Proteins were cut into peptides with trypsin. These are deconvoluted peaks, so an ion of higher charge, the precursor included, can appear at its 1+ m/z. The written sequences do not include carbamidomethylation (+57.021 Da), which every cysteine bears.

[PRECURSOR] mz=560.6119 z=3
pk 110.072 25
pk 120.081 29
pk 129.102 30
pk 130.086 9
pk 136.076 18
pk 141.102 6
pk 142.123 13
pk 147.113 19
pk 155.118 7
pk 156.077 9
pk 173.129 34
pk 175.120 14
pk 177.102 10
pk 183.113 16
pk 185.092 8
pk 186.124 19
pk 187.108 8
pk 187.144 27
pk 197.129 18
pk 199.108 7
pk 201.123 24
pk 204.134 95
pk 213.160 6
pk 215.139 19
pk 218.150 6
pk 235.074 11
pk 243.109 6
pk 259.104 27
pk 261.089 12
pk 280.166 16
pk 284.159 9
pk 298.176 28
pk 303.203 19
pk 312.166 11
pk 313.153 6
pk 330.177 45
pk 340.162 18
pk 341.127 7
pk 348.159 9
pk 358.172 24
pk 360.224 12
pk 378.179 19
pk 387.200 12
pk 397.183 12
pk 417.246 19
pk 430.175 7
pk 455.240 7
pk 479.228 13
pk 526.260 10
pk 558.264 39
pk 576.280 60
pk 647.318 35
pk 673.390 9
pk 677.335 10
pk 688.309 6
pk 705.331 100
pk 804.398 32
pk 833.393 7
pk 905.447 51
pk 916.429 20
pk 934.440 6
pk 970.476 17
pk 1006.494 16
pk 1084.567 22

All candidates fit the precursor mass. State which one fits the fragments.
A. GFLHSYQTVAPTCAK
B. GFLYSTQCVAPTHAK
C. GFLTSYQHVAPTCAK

Selected: A, GFLHSYQTVAPTCAK. Matched b and y ions per candidate: 10 for A, 2 for B and 7 for C.

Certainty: confident
Fragment annotation: b6 705.331; y5 576.280; y5-H2O 558.264; y6 647.318; y1-H2O 129.102; Imm-F 120.081; Imm-H 110.072; y2-NH3 201.123; b8-H2O 916.429; y1 147.113; y3 378.179; Imm-Y 136.076; y4 479.228; a2 177.102; a6 677.335; y1-NH3 130.086; int. APTC 430.175; b7 833.393; b4 455.240; y2 218.150; b8 934.440